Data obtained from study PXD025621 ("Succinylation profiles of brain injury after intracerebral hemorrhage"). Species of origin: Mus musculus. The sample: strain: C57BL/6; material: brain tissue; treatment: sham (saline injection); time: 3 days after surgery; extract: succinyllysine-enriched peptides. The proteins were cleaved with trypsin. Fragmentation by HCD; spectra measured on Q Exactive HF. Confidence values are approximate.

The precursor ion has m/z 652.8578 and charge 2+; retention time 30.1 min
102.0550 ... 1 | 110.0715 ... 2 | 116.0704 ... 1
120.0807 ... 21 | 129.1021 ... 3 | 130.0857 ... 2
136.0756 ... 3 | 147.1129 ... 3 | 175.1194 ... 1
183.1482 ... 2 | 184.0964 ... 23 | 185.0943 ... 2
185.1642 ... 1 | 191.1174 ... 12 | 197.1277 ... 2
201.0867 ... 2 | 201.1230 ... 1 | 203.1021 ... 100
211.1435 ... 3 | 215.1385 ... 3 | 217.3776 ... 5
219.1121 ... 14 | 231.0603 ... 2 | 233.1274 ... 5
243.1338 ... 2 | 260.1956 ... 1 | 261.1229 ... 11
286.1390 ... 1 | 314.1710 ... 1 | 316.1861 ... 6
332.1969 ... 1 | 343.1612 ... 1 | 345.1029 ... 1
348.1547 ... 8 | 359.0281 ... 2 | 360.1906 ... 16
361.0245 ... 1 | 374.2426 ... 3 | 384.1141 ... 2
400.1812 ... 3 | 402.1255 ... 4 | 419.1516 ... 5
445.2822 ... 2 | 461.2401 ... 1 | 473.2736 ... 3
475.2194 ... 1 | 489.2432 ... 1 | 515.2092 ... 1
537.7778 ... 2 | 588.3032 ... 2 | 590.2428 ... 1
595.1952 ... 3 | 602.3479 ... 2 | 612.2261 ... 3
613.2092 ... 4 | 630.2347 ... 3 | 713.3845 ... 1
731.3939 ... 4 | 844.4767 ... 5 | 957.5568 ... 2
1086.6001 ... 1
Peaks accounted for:
y1	147.1129
y2	260.1956
y3	374.2426
y4	602.3479
y5	731.3939
y6	844.4767
y7	957.5568
y8	1086.6001
b2	219.1121
b3	348.1547
b4	461.2401
y1-H2O	129.1021
y1-NH3	130.0857
y5-H2O	713.3845
a2	191.1174
int AEI	314.1710
immonium E	102.0550
immonium F	120.0807
Proposed peptides: {"FAEIIEK(succ)NLK": "99%"}
Mods: succinylation on K7
Theoretical neutral mass: 1303.7024 Da
Explained intensity: 26%
Bonds covered: 8 of 9
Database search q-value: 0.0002
Protein: Cytosol aminopeptidase (Lap3, Q9CPY7)
Position in protein: 215-224
Order not shown by the fragments: F1-A2